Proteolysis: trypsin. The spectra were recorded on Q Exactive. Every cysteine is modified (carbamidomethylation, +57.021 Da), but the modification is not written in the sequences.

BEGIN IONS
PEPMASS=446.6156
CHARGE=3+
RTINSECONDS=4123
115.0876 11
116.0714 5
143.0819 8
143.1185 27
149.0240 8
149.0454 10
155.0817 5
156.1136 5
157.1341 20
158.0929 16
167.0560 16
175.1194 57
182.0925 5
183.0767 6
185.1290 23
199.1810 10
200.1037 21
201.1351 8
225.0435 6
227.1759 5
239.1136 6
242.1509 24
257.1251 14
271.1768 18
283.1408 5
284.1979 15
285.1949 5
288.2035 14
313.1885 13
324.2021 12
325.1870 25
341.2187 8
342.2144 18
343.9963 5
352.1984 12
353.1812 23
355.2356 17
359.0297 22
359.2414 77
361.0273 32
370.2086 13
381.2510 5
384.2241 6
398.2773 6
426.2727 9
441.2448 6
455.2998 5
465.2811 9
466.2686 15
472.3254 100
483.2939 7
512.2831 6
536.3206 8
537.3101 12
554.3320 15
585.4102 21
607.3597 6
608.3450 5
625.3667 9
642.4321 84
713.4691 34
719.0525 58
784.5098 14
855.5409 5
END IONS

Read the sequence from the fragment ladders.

The neutral mass of the precursor (m/z 446.6156, 3+) is 1336.825 Da.

In the y series, reading runs from the C-terminus and begins at water plus a proton (19.018):
y1 175.1194: +156.1016 = R
y2 288.2035: +113.0841 = L/I
y3 359.2414: +71.0379 = A
y4 472.3254: +113.0840 = L/I
y5 585.4102: +113.0848 = L/I
y6 642.4321: +57.0219 = G
y7 713.4691: +71.0370 = A
y8 784.5098: +71.0407 = A
y9 855.5409: +71.0311 = A
The last y ion falls 482.29 short of MH+, which corresponds to residues not identified by this step

Reading from the N-terminal end, the b series starts at a proton (1.007):
b2 200.1037: +199.0964 = a gap (could be A + Q, in either order)
b3 257.1251: +57.0214 = G
b4 370.2086: +113.0835 = L/I
b5 483.2939: +113.0853 = L/I
b6 554.3320: +71.0381 = A
b7 625.3667: +71.0347 = A

Partial sequence: [199.0964 Da]GLLAAAGLLALR. L = Leu or Ile.

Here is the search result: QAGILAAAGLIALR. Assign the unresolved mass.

199.0964 Da is QA, whose residues add up to 199.096.
The whole peptide comes to 1336.819 Da, against 1336.825 measured.

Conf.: 0.99
Peak annotations: 115.0876 int AA-CO, 143.0819 int AA, 157.1341 int LA-CO, 158.0929 y1-NH3, 175.1194 y1, 182.0925 b2-H2O, 183.0767 b2-NH3, 185.1290 int LA, 199.1810 int IL-CO, 200.1037 b2, 227.1759 int IL, 239.1136 b3-H2O, 242.1509 int AGI, 257.1251 b3, 271.1768 y2-NH3, 284.1979 int GIL, 288.2035 y2, 313.1885 int AAGL, 342.2144 y3-NH3, 352.1984 b4-H2O, 353.1812 b4-NH3, 355.2356 int AGIL, 359.2414 y3, 370.2086 b4, 455.2998 y4-NH3, 465.2811 b5-H2O, 466.2686 b5-NH3, 472.3254 y4, 483.2939 b5, 536.3206 b6-H2O, 537.3101 b6-NH3, 554.3320 b6, 585.4102 y5, 607.3597 b7-H2O, 608.3450 b7-NH3, 625.3667 b7, 642.4321 y6, 713.4691 y7, 784.5098 y8, 855.5409 y9